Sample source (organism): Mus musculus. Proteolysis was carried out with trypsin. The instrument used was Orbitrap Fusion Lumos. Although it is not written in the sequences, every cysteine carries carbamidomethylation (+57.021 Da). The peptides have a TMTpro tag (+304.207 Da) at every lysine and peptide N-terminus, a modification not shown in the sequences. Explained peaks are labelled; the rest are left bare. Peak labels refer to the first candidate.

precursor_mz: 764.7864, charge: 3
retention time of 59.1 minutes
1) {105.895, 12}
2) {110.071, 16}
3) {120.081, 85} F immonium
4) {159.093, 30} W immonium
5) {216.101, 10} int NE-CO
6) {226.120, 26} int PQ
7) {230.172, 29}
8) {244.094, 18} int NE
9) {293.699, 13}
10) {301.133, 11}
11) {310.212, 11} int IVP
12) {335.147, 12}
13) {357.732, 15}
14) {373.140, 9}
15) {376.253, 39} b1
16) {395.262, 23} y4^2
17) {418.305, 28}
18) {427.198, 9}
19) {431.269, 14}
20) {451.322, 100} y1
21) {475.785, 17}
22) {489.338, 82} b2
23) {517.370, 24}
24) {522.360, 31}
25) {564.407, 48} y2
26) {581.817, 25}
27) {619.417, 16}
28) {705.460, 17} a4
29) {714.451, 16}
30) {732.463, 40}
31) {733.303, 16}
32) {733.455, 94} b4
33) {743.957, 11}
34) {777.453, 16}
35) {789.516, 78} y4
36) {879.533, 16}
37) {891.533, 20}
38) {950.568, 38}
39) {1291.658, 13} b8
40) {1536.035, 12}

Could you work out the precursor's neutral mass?
2291.337 Da, from (m/z − 1.00728) × 3.

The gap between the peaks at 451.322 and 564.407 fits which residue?
The observed gap, 113.085, agrees with the residue mass of leucine or isoleucine (L/I), 113.084.

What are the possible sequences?
ALPFWNEEIVPQIK, very strong, 99%

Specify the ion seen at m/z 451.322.
For m/z 451.322, the assignment is y1: the last residue (K), charge 1+.